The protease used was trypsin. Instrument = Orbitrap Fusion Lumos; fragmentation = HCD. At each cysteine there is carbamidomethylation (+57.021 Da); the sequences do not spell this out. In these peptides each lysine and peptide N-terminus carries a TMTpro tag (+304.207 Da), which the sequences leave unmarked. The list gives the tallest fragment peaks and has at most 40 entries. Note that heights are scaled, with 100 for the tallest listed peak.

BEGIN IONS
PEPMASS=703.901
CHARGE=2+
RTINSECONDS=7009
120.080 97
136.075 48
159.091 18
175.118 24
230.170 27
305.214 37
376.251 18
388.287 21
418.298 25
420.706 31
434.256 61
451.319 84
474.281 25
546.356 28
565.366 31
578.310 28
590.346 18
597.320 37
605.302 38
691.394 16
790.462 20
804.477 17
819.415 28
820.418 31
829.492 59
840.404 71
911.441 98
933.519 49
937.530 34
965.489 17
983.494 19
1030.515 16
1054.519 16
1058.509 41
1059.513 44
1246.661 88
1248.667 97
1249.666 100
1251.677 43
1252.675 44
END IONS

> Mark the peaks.
| m/z | ion |
|---|---|
| 175.118 | y(1) |
| 474.281 | y(3) |
| 829.492 | y(6) |
| 376.251 | b(1) |
| 578.310 | b(3) |
| 691.394 | b(4) |
| 804.477 | b(5) |
| 933.519 | b(6) |
| 159.091 | immonium W |
| 305.214 | intact tag |

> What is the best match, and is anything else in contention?
ASDLLEWIR
Reliability: near certain

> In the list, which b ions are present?
b1, b3, b4, b5 and b6.

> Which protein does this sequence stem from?
Alpha-actinin-1 (ACTN1, P12814), residues 283 to 291; it is shared, with other genes numbering 1.